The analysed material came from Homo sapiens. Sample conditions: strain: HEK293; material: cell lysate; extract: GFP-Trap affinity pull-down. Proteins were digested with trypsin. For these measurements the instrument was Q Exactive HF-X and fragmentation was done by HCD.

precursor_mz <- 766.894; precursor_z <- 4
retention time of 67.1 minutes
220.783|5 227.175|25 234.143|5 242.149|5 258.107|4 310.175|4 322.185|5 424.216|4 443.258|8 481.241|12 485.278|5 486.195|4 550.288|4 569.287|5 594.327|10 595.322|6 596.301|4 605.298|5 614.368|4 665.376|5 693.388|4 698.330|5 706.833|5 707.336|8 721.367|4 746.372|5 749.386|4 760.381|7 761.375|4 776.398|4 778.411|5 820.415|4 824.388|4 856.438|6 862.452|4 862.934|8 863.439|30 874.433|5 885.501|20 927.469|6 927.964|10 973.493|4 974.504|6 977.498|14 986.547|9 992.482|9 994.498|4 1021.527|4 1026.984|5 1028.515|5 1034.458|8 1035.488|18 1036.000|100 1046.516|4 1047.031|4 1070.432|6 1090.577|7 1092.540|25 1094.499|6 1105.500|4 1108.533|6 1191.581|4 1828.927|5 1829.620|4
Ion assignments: y6 at 665.376, y9 at 974.504, y15(3+) at 550.288, y20(2+) at 1046.516, b6 at 746.372, b7 at 874.433, b27(3+) at 973.493, y19-17(2+) at 994.498, b7-18 at 856.438, b22-18(2+) at 1191.581
Putative peptide: RLSLM[Oxidation]EQVSGVEAFLQASQPPDPHRGAK, probability 90%
Molecular formula: C132H214N40O42S
Share of listed intensity explained: 9%
Bond coverage: 7 of 27
Protein match: Insulin receptor substrate 2 (IRS2, Q9Y4H2)
Position in protein: 1107-1134
Taxon: Homo sapiens
Measured neutral mass: 3063.547 Da